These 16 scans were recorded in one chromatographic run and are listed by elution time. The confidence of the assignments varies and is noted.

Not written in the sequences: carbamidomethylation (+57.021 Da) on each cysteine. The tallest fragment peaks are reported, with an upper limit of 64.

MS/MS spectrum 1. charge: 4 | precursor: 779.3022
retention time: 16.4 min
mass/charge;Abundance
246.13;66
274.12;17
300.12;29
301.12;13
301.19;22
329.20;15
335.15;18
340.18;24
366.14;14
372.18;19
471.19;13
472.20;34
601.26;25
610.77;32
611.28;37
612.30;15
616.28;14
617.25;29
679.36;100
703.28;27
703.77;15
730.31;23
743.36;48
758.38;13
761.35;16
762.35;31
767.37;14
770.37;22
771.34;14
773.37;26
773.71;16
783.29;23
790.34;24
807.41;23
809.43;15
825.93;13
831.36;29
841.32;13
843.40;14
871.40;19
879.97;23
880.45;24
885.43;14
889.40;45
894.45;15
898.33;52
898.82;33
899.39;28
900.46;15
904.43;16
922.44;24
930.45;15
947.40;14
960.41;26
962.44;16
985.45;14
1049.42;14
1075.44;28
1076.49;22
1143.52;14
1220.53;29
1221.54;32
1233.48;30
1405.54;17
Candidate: CIYSHEVCNGVDDCGDGTDETEEHCR (confidence 90%)
Theoretical neutral mass: 3113.1492 Da
Labelled peaks:
m/z 246.13: a2+
m/z 898.33: y15++
m/z 889.40: b7+
m/z 472.20: y3+
m/z 1233.48: y10+
m/z 831.36: y6+
m/z 617.25: y10++
m/z 1075.44: y8+
m/z 703.28: y12++
m/z 960.41: y7+
m/z 601.26: y4+
m/z 783.29: y13++
m/z 730.31: y5+
m/z 335.15: y2+
m/z 274.12: b2+
m/z 1405.54: y12+
m/z 1049.42: b8+

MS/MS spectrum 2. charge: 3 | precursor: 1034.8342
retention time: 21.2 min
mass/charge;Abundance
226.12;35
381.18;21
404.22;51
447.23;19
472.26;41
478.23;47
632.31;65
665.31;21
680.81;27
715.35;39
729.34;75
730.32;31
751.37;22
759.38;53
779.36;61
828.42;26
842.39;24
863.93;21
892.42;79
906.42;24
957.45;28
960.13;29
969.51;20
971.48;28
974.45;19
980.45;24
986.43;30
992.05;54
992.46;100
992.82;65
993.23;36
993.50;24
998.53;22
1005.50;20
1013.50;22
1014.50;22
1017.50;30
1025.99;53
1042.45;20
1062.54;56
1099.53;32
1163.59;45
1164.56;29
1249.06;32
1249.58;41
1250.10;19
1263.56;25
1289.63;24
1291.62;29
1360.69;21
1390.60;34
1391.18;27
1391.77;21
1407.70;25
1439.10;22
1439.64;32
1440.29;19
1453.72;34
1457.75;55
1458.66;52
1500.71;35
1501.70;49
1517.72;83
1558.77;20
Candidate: GAPPPGEPGLSHSGSEQPEQTGLLM[Oxidation]GGASGGAR (confidence 90%)
Theoretical neutral mass: 3101.4472 Da
Labelled peaks:
m/z 1517.72: y16+
m/z 892.42: y10+
m/z 729.34: b16++
m/z 632.31: y8+
m/z 779.36: y9+
m/z 1062.54: y12+
m/z 759.38: y16++
m/z 478.23: int(PPPGE)
m/z 1163.59: y13+
m/z 715.35: y9-CH4SO+
m/z 1500.71: y16-NH3+
m/z 226.12: b3+
m/z 1439.64: b16-H2O+
m/z 906.42: b19++
m/z 1013.50: precursor-CH4SO+++
m/z 381.18: y9-H2O++
m/z 1005.50: y11+
m/z 447.23: y5+

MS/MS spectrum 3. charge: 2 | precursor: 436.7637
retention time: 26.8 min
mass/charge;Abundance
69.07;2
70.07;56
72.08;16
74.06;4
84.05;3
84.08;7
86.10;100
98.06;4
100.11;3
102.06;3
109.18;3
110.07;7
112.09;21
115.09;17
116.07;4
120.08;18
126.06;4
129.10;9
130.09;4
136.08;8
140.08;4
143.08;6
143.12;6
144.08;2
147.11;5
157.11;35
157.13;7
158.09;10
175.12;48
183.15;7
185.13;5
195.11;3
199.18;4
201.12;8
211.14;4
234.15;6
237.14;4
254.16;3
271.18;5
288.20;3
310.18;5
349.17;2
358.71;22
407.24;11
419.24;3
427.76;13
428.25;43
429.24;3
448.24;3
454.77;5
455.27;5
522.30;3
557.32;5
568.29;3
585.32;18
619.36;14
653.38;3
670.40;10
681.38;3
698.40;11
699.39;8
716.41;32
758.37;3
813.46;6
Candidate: RPPTVFR (confidence 98%)
Theoretical neutral mass: 871.5028 Da
Labelled peaks:
m/z 70.07: immonium P
m/z 175.12: y1+
m/z 428.25: precursor-NH3++
m/z 157.11: y1-H2O+
m/z 716.41: y6+
m/z 358.71: y6++
m/z 112.09: immonium R-NH3
m/z 120.08: immonium F
m/z 72.08: immonium V
m/z 619.36: y5+
m/z 427.76: precursor-H2O++
m/z 698.40: b6+
m/z 670.40: a6+
m/z 158.09: y1-NH3+
m/z 201.12: int(TV)
m/z 699.39: y6-NH3+
m/z 310.18: y5++
m/z 237.14: b2-NH3+
m/z 74.06: immonium T
m/z 522.30: y4+
m/z 681.38: b6-NH3+
m/z 254.16: b2+
m/z 195.11: int(PP)

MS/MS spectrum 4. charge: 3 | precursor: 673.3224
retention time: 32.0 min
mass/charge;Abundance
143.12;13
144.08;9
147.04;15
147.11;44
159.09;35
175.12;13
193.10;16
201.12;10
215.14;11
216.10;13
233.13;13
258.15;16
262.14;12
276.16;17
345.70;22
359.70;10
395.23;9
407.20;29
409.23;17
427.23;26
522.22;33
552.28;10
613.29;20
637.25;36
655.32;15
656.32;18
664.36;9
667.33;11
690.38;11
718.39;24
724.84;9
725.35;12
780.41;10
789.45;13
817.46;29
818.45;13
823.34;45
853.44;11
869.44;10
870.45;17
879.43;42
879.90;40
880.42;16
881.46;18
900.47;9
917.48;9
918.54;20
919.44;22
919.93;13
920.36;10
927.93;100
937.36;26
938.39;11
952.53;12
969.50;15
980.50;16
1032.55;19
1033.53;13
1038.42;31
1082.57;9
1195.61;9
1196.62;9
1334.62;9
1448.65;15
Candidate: TPFECSQSEVMFLSLDK (confidence 55%) / other (confidence 45%)
Labelled peaks:
m/z 147.11: y1+
m/z 427.23: y7++
m/z 937.36: b8+
m/z 262.14: y2+
m/z 952.53: y8+
m/z 853.44: y7+
m/z 920.36: b8-NH3+

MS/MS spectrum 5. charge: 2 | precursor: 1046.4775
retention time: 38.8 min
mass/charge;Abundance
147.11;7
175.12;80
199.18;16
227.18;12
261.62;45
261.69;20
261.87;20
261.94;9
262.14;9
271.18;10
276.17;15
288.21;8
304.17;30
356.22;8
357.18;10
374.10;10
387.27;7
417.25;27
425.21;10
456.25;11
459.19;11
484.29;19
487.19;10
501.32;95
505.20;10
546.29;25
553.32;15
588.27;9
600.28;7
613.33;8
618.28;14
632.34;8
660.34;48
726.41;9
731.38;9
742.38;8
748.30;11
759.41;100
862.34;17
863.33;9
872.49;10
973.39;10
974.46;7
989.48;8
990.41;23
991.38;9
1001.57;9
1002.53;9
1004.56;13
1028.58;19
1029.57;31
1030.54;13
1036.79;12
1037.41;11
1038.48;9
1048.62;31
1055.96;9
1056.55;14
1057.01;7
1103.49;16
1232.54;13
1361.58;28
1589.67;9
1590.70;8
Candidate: ILEM[Oxidation]DIEEIQNCYYDK (confidence 99%)
Theoretical neutral mass: 2090.9177 Da
Labelled peaks:
m/z 1361.58: y10+
m/z 990.41: y7+
m/z 862.34: y6+
m/z 1103.49: y8+
m/z 199.18: a2+
m/z 618.28: b5+
m/z 1232.54: y9+
m/z 227.18: b2+
m/z 748.30: y5+
m/z 425.21: y3+
m/z 973.39: y7-NH3+
m/z 588.27: y4+
m/z 1589.67: y12+
m/z 262.14: y2+
m/z 731.38: b6+
m/z 356.22: b3+
m/z 147.11: y1+
m/z 600.28: b5-H2O+

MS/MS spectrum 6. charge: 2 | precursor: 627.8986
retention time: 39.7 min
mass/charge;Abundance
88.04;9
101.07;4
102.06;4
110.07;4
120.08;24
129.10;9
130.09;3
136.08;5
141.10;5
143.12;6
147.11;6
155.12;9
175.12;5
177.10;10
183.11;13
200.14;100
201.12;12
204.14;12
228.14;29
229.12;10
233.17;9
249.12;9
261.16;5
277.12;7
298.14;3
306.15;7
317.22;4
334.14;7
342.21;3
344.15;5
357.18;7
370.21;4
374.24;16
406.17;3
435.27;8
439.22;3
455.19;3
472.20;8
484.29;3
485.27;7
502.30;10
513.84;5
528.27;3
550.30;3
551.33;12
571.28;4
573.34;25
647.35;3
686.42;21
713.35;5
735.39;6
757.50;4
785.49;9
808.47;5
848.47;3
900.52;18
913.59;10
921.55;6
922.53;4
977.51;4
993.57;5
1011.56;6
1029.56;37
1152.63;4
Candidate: VEVAVKQIIAGK (confidence 90%)
Theoretical neutral mass: 1253.7707 Da
Labelled peaks:
m/z 201.12: a2+
m/z 204.14: y2+
m/z 229.12: b2+
m/z 129.10: y1-H2O+
m/z 147.11: y1+
m/z 513.84: y10++
m/z 102.06: immonium E
m/z 101.07: immonium Q
m/z 757.50: y7+
m/z 130.09: y1-NH3+
Likely interfering peptide: NIEDVIAQGIGK (2+), giving b2+ 228.14, y3+ 317.22, b3+ 357.18, y4+ 374.24, b4+ 472.20, y5+ 502.30, b5+ 571.28, y6+ 573.34, y7+ 686.42, y8+ 785.49, y9+ 900.52, y10+ 1029.56

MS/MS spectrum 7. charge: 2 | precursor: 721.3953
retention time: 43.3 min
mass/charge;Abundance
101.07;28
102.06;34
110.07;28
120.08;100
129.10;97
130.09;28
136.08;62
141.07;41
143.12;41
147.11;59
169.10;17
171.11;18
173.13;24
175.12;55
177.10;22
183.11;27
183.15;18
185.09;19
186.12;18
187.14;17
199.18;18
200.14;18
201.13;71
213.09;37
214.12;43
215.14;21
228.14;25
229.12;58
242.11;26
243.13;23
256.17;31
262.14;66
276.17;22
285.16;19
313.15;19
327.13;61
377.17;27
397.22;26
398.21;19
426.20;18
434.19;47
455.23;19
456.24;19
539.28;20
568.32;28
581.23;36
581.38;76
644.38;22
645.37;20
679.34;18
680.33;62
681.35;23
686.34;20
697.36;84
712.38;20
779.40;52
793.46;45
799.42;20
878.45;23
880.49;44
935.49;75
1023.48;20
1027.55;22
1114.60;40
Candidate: EVVSFSPDPLPVR (confidence 99%)
Theoretical neutral mass: 1440.7613 Da
Labelled peaks:
m/z 120.08: immonium F
m/z 581.38: y5+
m/z 201.13: a2+
m/z 229.12: b2+
m/z 175.12: y1+
m/z 793.46: y7+
m/z 880.49: y8+
m/z 1114.60: y10+
m/z 102.06: a1+
m/z 397.22: b4-H2O+
m/z 1027.55: y9+
m/z 712.38: precursor-H2O++

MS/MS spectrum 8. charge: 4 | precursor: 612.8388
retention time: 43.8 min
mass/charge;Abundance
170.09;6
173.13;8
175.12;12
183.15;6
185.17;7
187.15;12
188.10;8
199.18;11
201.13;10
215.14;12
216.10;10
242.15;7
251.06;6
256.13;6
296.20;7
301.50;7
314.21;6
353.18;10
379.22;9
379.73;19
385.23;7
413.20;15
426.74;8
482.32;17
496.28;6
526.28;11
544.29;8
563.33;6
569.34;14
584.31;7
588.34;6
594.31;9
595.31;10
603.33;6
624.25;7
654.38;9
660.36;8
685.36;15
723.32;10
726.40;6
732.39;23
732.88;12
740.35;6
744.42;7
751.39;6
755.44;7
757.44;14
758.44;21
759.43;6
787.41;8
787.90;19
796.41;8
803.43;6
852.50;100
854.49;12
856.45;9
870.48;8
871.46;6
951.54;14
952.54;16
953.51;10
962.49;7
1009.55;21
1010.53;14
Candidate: ETSLIVTIQGSGSSHVPSVSPPIR (confidence 99%)
Theoretical neutral mass: 2447.3020 Da
Labelled peaks:
m/z 852.50: y8+
m/z 732.39: y15++
m/z 1009.55: y20++
m/z 787.90: y16-NH3++
m/z 482.32: y4+
m/z 413.20: b4-H2O+
m/z 569.34: y5+
m/z 187.15: int(TI-CO)
m/z 215.14: int(TI)
m/z 175.12: y1+
m/z 526.28: b5-H2O+
m/z 201.13: int(SL)
m/z 660.36: y13++
m/z 173.13: int(SL-CO)
m/z 544.29: b5+
m/z 426.74: y8++
m/z 796.41: y16++
m/z 787.41: y16-H2O++
m/z 242.15: int(IQ)
m/z 744.42: b7+
m/z 755.44: y7+
m/z 726.40: b7-H2O+
m/z 588.34: y11++

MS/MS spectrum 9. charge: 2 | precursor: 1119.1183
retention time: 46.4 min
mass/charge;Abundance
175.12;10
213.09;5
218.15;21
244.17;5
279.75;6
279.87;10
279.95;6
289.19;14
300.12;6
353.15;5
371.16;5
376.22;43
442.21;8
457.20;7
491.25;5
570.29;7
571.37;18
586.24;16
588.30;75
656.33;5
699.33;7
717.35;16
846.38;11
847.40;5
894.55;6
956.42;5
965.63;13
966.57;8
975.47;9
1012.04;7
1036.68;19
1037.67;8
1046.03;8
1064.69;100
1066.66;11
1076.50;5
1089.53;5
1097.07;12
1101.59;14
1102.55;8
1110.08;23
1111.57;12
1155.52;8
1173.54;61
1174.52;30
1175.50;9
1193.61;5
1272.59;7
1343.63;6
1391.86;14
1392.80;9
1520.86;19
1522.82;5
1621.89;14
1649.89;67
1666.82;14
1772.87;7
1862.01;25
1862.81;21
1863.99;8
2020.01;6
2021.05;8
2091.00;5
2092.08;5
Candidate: TLSLRPLLAVPTEEEPDSAAK (confidence 99%)
Theoretical neutral mass: 2236.1951 Da
Labelled peaks:
m/z 1064.69: b10+
m/z 588.30: y6+
m/z 1649.89: b15+
m/z 1173.54: y11+
m/z 376.22: y4+
m/z 1862.01: b17+
m/z 1110.08: precursor-H2O++
m/z 218.15: y2+
m/z 1520.86: b14+
m/z 571.37: b5+
m/z 717.35: y7+
m/z 586.24: int(PTEEE)
m/z 289.19: y3+
m/z 965.63: b9+
m/z 846.38: y8+
m/z 1155.52: y11-H2O+
m/z 699.33: y7-H2O+
m/z 457.20: int(PTEE)
m/z 1012.04: y19++
m/z 1272.59: y12+
m/z 570.29: y6-H2O+
m/z 1343.63: y13+
m/z 300.12: int(PDS)
m/z 371.16: int(PDSA)
m/z 213.09: int(PD)
m/z 1076.50: y10+
m/z 491.25: y5+

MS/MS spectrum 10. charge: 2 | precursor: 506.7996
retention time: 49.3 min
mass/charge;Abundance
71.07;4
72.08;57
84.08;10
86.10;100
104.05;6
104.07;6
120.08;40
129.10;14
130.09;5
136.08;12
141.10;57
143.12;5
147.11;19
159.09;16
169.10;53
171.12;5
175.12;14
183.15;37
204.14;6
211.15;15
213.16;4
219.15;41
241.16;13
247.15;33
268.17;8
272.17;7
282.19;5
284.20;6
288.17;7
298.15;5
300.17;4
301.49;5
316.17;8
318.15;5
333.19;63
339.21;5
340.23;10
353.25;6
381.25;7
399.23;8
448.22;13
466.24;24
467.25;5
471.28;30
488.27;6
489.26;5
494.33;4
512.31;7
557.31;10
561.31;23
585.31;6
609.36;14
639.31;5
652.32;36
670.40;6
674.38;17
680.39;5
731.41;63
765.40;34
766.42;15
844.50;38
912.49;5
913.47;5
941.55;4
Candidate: APLGLLDWK (confidence 99%)
Theoretical neutral mass: 1011.5753 Da
Labelled peaks:
m/z 86.10: immonium L/I
m/z 731.41: y6+
m/z 333.19: y2+
m/z 141.10: a2+
m/z 169.10: b2+
m/z 844.50: y7+
m/z 183.15: int(PL-CO)
m/z 471.28: y8++
m/z 561.31: y4+
m/z 147.11: y1+
m/z 159.09: immonium W
m/z 211.15: int(PL)
m/z 129.10: y1-H2O+
m/z 609.36: int(PLGLLD)
m/z 448.22: y3+
m/z 84.08: immonium K-NH3
m/z 268.17: int(PLG)
m/z 316.17: y2-NH3+
m/z 399.23: int(GLLD)
m/z 381.25: int(PLGL)
m/z 284.20: int(LGL)
m/z 130.09: y1-NH3+
m/z 339.21: b4+
m/z 282.19: b3+
m/z 941.55: y8+

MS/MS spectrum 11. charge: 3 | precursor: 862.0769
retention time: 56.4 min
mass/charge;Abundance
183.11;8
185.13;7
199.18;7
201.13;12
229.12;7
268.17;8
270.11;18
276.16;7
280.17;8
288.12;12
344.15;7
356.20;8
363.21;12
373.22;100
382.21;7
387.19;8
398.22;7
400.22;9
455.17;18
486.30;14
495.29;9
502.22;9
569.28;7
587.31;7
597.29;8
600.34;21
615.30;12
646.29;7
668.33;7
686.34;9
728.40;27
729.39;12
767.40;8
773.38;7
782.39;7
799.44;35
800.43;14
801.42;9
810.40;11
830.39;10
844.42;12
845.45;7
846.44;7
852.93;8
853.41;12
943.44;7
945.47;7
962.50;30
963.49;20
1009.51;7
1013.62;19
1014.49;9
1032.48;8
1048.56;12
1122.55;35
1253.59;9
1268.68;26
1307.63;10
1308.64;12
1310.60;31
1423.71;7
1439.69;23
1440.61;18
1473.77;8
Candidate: GTEVDIASGMAIEGMCYAQNIPTR (confidence 99%)
Theoretical neutral mass: 2583.1767 Da
Labelled peaks:
m/z 373.22: y3+
m/z 799.44: y7+
m/z 1122.55: y9+
m/z 1310.60: y11+
m/z 962.50: y8+
m/z 728.40: y6+
m/z 600.34: y5+
m/z 270.11: b3-H2O+
m/z 486.30: y4+
m/z 201.13: int(EV-CO)
m/z 288.12: b3+
m/z 615.30: b6+
m/z 830.39: b9+
m/z 1253.59: y10+
m/z 686.34: b7+
m/z 400.22: y7++
m/z 502.22: b5+
m/z 1032.48: b11+
m/z 597.29: b6-H2O+
m/z 356.20: y3-NH3+
m/z 387.19: b4+
m/z 773.38: b8+
m/z 185.13: int(IA)
m/z 229.12: int(EV)
m/z 344.15: int(EVD)
m/z 945.47: y8-NH3+
m/z 587.31: a6+
m/z 276.16: y2+
m/z 668.33: b7-H2O+

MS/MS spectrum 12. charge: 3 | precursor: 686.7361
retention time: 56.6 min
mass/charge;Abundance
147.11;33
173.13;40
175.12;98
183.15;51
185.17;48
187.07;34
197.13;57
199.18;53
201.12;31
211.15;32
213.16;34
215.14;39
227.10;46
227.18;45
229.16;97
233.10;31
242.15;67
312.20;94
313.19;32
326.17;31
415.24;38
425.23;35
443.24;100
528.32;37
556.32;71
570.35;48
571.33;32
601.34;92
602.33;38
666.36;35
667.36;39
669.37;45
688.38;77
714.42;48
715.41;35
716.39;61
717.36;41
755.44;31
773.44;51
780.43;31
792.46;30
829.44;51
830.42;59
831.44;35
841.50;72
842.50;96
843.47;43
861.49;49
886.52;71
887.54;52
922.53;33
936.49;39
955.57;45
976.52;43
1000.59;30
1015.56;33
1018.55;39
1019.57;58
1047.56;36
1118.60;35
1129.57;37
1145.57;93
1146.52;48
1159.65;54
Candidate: AAVIGLTKSVAADFIQQGIR (confidence 90%)
Theoretical neutral mass: 2057.1633 Da
Labelled peaks:
m/z 175.12: y1+
m/z 601.34: y5+
m/z 242.15: b3+
m/z 861.49: y7+
m/z 714.42: y6+
m/z 976.52: y8+
m/z 843.47: y16-H2O++
m/z 1047.56: y9+
m/z 1118.60: y10+

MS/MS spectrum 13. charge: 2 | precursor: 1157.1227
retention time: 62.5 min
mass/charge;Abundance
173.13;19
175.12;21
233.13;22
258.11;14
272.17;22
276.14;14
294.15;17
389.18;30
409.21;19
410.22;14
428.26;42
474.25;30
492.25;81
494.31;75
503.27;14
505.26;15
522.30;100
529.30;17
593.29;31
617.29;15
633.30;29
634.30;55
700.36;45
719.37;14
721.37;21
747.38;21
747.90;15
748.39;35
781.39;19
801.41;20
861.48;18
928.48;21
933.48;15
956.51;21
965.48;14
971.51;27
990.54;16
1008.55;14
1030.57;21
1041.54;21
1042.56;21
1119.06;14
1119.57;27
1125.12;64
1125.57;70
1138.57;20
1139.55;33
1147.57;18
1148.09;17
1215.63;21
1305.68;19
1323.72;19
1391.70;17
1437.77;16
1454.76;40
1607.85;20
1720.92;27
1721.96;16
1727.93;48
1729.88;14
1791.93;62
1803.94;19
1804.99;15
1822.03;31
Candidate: GITLHPELFSIDNGLLTPTM[Oxidation]K (confidence 99%)
Theoretical neutral mass: 2312.2086 Da
Labelled peaks:
m/z 522.30: b5+
m/z 492.25: y4+
m/z 494.31: a5+
m/z 1125.12: precursor-CH4SO++
m/z 1791.93: y16+
m/z 1727.93: y16-CH4SO+
m/z 748.39: b7+
m/z 593.29: y5+
m/z 1720.92: b16+
m/z 1607.85: b15+
m/z 1305.68: y12+
m/z 1803.94: b17-H2O+
m/z 1323.72: b12+
m/z 861.48: b8+
m/z 294.15: y2+
m/z 1148.09: precursor-H2O++
m/z 529.30: y5-CH4SO+
m/z 990.54: y9+
m/z 276.14: y2-H2O+
m/z 719.37: b13++
m/z 1008.55: b9+

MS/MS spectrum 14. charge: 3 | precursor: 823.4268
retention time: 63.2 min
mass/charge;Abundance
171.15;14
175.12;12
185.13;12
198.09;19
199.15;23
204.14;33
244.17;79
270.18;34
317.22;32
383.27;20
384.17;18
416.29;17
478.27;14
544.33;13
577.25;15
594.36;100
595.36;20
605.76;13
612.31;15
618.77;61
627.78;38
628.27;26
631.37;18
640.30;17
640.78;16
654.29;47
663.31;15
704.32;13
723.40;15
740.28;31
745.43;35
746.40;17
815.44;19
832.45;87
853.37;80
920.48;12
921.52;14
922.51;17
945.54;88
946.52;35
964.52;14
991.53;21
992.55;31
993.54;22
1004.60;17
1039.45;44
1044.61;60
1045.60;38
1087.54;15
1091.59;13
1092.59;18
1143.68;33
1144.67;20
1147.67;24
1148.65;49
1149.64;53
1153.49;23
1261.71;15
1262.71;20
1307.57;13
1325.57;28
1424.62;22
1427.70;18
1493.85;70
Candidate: DSEHGDVLWNTAVVISNSGAVLGK (confidence 99%)
Theoretical neutral mass: 2467.2343 Da
Labelled peaks:
m/z 945.54: y10+
m/z 832.45: y9+
m/z 853.37: b8+
m/z 244.17: y5++
m/z 618.77: b11-H2O++
m/z 1044.61: y11+
m/z 654.29: b12-H2O++
m/z 1039.45: b9+
m/z 627.78: b11++
m/z 745.43: y8+
m/z 270.18: int(AVV)
m/z 204.14: y2+
m/z 1143.68: y12+
m/z 317.22: y3+
m/z 740.28: b7+
m/z 1325.57: b12+
m/z 199.15: int(VV)
m/z 1153.49: b10+
m/z 1424.62: b13+
m/z 991.53: y20-H2O++
m/z 383.27: int(AVVI)
m/z 815.44: y9-NH3+
m/z 631.37: y7+
m/z 416.29: y4+
m/z 577.25: b10++
m/z 171.15: int(VV-CO)
m/z 1307.57: b12-H2O+
m/z 704.32: b13-NH3++

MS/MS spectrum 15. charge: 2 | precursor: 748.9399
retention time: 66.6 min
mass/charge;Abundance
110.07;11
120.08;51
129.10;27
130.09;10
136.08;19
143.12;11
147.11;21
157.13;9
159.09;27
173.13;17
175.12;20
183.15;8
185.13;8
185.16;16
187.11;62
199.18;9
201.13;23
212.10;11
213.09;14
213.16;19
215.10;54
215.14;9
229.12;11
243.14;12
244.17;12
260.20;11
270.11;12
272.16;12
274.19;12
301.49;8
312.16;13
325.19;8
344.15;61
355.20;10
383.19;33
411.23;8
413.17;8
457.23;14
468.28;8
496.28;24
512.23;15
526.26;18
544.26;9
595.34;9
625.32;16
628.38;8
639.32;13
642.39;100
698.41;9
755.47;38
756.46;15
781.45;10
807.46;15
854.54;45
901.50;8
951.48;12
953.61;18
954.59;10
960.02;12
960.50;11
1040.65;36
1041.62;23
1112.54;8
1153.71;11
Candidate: DVELSVVLPGDIIK (confidence 99%)
Theoretical neutral mass: 1495.8498 Da
Labelled peaks:
m/z 642.39: y6+
m/z 187.11: a2+
m/z 344.15: b3+
m/z 215.10: b2+
m/z 854.54: y8+
m/z 755.47: y7+
m/z 1040.65: y10+
m/z 383.19: int(LPGD)
m/z 129.10: y1-H2O+
m/z 496.28: int(PGDII)
m/z 201.13: int(LS)
m/z 147.11: y1+
m/z 953.61: y9+
m/z 526.26: b5-H2O+
m/z 173.13: int(LS-CO)
m/z 625.32: b6-H2O+
m/z 457.23: b4+
m/z 270.11: int(PGD)
m/z 243.14: int(EL)
m/z 260.20: y2+
m/z 229.12: int(VE)
m/z 130.09: y1-NH3+
m/z 544.26: b5+
m/z 215.14: int(EL-CO)

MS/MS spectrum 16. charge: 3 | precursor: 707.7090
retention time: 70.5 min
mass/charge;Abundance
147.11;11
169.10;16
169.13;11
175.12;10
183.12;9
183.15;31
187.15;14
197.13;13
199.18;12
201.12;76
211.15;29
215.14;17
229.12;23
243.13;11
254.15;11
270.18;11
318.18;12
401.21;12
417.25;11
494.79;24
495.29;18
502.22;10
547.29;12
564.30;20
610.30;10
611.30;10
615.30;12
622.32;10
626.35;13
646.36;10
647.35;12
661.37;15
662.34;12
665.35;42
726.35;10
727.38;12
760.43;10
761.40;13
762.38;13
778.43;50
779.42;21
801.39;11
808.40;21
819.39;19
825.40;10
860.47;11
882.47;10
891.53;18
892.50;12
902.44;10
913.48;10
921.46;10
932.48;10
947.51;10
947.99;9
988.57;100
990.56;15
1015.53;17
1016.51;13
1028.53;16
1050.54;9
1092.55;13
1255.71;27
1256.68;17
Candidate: DLEEELHPGEVLVMLVGNK (confidence 90%)
Theoretical neutral mass: 2120.0824 Da
Labelled peaks:
m/z 201.12: a2+
m/z 1255.71: y12+
m/z 229.12: b2+
m/z 661.37: y6+
m/z 318.18: y3+
m/z 147.11: y1+
m/z 417.25: y4+
m/z 882.47: y16++
m/z 760.43: y7+

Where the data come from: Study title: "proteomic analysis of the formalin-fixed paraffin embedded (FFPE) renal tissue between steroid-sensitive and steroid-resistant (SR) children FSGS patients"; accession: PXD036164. This sample is of Homo sapiens origin. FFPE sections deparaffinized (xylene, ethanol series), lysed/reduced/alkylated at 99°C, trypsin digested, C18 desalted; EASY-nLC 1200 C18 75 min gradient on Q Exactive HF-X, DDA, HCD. Experimental condition: material: kidney biopsy, formalin-fixed paraffin-embedded; clinical group: focal segmental glomerulosclerosis (children). Peptides were produced with trypsin as the protease. Precursors were fragmented using HCD.